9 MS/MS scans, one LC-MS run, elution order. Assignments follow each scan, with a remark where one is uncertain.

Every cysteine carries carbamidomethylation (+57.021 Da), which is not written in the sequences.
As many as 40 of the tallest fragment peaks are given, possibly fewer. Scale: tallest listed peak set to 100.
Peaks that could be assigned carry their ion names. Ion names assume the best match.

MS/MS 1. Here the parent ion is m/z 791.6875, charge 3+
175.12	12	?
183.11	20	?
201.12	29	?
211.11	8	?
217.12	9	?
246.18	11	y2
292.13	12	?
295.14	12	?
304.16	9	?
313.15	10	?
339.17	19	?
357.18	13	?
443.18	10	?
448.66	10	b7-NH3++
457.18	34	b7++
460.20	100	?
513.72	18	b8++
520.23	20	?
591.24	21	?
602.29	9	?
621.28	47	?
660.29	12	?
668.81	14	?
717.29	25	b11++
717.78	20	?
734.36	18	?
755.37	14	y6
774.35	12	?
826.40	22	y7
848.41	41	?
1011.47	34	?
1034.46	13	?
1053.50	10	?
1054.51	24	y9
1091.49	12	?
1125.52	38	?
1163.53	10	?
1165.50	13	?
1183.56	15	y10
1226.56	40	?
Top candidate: CKQEDHDLYEDIANEHEVK with an M+1 precursor (strong)
Matched intensity: 21% | From protein: Testin (NEMVEDRAFT_v1g158093, A7RFY0) | Protein's organism: Nematostella vectensis

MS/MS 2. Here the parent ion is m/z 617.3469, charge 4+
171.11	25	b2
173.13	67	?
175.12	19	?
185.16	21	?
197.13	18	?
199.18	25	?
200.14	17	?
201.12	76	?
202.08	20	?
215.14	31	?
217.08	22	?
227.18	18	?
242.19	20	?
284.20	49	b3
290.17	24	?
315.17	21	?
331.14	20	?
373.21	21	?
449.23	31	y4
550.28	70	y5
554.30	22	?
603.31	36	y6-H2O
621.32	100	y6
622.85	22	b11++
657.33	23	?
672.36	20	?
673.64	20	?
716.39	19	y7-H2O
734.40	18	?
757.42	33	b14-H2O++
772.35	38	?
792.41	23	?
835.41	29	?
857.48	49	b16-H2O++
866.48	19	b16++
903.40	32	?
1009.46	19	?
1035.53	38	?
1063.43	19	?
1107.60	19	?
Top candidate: GIILKPNLEEHLSSISIATSNTK with an M+1 precursor (strong)
Matched intensity: 37% | From protein: AAA+ ATPase domain-containing protein (NEMVEDRAFT_v1g165363, A7S1M1) | Protein's organism: Nematostella vectensis

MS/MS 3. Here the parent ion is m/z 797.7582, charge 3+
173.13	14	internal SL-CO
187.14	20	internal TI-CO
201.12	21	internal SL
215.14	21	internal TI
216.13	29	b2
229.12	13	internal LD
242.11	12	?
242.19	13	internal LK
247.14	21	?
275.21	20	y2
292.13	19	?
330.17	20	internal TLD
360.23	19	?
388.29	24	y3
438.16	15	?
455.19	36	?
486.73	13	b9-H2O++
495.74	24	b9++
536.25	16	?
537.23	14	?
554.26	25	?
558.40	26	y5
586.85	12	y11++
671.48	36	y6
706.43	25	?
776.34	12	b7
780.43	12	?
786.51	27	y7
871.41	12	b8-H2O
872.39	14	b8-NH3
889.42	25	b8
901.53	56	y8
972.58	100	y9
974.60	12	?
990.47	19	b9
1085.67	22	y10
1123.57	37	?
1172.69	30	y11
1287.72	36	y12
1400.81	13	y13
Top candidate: SKNQCGTITLDSLADDLGILKK with an M+1 precursor (very strong)
Matched intensity: 72% | From protein: Uncharacterized protein (NEMVEDRAFT_v1g247874, A7SX05) | Protein's organism: Nematostella vectensis

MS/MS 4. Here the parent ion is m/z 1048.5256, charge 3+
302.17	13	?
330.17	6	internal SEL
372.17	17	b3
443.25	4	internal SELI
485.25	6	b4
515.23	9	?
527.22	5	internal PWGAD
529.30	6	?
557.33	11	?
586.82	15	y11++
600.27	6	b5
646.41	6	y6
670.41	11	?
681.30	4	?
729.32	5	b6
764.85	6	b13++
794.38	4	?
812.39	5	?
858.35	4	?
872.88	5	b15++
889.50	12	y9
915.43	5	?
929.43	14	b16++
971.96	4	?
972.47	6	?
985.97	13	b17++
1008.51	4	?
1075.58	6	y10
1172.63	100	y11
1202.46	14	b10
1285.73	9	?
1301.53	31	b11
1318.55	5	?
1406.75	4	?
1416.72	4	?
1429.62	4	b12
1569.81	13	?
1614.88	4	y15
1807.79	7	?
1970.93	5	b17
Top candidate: YAHLDEEDNDVKVSELIPWGADATITLK with an M+1 precursor (very strong)
Matched intensity: 69% | From protein: Fascin (NEMVEDRAFT_v1g182068, A7RUD3) | Protein's organism: Nematostella vectensis

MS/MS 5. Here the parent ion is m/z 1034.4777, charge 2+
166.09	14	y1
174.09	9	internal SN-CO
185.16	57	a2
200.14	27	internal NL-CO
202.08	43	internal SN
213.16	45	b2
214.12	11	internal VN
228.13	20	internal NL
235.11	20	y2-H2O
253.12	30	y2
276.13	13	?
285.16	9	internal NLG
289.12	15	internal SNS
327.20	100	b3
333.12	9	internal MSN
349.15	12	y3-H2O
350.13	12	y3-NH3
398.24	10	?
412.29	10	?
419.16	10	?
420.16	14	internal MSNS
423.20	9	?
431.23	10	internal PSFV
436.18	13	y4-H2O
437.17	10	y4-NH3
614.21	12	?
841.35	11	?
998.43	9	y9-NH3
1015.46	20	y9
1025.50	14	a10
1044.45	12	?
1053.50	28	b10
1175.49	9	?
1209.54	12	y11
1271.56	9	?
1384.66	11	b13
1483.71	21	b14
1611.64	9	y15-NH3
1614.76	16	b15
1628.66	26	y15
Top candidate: LVNLGCAMGHPSFVMSNSF (very strong)
Matched intensity: 86% | From protein: Adenosylhomocysteinase (NEMVEDRAFT_v1g234207, A7RME1) | Protein's organism: Nematostella vectensis

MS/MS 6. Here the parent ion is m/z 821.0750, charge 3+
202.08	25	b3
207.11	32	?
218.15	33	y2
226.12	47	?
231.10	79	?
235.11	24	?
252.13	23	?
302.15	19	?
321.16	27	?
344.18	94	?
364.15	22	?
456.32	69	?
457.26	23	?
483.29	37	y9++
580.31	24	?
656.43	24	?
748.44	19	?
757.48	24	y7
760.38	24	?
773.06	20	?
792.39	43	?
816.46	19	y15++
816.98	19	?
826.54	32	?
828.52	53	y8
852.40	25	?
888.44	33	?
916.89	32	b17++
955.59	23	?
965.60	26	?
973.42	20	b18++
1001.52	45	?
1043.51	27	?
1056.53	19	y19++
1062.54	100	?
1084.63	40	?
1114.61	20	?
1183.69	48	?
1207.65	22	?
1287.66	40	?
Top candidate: SGGFDSDYHSLSEIHAEILALAK with an M+1 precursor (strong)
Matched intensity: 19% | From protein: Peptidase M14 domain-containing protein (NEMVEDRAFT_v1g199717, A7RNH8) | Protein's organism: Nematostella vectensis

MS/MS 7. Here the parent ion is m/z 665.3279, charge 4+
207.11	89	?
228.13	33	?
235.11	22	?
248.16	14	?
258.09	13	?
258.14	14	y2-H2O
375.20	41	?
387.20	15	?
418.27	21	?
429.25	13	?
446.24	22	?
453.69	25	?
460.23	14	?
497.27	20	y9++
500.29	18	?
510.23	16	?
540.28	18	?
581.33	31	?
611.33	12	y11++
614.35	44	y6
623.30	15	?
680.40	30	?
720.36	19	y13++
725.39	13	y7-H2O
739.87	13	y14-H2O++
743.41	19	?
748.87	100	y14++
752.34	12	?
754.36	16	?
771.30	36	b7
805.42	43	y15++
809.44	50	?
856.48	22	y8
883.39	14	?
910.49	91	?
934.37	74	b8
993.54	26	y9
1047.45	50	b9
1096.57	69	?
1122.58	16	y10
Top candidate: ANDHEGFYLLGSMVEHIEPAGLEK with an M+2 precursor (strong)
Matched intensity: 41% | From protein: Exportin-2 (NEMVEDRAFT_v1g185581, A7S4K7) | Protein's organism: Nematostella vectensis

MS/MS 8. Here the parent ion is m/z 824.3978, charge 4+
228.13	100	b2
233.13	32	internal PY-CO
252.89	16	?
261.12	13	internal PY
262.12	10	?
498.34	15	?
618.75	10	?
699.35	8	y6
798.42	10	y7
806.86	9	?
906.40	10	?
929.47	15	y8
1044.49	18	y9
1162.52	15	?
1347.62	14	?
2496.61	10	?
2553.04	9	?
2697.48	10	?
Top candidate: INLPYFMDDETVHYVLEAVDMVATHGWK with an M+1 precursor (weak)

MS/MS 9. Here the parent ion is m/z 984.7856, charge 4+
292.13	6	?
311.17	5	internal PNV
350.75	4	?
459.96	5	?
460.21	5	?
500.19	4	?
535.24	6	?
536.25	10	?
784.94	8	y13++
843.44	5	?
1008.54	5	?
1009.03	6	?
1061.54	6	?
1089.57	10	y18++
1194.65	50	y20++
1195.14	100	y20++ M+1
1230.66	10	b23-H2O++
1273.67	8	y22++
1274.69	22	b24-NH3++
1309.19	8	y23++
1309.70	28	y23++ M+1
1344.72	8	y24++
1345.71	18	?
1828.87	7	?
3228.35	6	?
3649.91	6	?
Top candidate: FKYPNVIQAALAASAPIYFIADLSIRDFFFPAVTR with an M+3 precursor (weak)

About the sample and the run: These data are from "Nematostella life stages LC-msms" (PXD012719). Derived from Nematostella vectensis. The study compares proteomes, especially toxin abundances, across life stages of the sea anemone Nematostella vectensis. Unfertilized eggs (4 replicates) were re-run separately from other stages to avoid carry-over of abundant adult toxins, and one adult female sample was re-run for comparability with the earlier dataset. Proteolysis: trypsin. Instrument: Q Exactive (fragmentation by HCD).